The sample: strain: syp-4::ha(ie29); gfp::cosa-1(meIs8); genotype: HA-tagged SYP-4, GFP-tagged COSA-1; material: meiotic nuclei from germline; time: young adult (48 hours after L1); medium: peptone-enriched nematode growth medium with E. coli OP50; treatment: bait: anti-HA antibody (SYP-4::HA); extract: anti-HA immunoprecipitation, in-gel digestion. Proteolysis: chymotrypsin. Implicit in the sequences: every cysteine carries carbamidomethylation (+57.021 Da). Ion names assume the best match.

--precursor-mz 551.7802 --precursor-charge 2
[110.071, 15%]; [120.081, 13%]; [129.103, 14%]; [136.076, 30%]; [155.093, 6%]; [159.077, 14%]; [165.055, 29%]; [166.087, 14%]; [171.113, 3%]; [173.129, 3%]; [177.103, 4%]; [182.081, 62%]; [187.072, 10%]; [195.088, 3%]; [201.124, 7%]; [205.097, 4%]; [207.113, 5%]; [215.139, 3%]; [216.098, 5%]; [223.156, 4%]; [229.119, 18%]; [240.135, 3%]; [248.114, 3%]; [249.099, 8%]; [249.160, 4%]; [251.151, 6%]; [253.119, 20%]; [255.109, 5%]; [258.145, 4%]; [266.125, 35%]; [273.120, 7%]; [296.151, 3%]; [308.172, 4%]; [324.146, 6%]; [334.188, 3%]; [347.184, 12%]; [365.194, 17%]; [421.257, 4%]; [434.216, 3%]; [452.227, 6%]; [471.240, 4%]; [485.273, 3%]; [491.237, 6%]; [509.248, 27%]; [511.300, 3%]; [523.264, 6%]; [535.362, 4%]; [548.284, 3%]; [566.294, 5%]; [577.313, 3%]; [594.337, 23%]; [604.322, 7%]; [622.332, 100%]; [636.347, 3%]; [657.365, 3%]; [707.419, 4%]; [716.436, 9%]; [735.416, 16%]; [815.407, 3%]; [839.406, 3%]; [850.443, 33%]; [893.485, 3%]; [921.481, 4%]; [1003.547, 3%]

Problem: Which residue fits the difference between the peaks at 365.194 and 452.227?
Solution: The observed gap, 87.033, agrees with the residue mass of serine (S), 87.032.

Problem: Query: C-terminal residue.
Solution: It is tyrosine (Y).

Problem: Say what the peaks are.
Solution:
y1 +Y 182.081
y2 +A 253.119
b2 +HQ 266.125
b3 +V 365.194
b4 +S 452.227
b5 +G 509.248
b6 +L 622.332
b7 +I 735.416
b8 +D 850.443
b9 +A 921.481
b2-H2O 248.114
b2-NH3 249.099
b3-H2O 347.184
b4-H2O 434.216
b5-H2O 491.237
b6-H2O 604.322
a6 594.337
a7 707.419
a9 893.485
internal DA-CO 159.077
internal GL 171.113
internal DA 187.072
internal ID-CO 201.124
internal ID 229.119
internal SGL-H2O 240.135
internal SGL 258.145
imm(H) 110.071
imm(Y) 136.076

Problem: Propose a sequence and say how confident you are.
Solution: HQVSGLIDAY, 0.99

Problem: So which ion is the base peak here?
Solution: The annotation at m/z 622.332 is b6, which stands for the first 6 residues (HQVSGL), charge 1+.

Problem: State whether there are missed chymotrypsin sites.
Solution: 1 left uncut: after L6.

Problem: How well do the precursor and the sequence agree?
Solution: That is an error of +0.3 ppm, since the calculated m/z is 551.7800.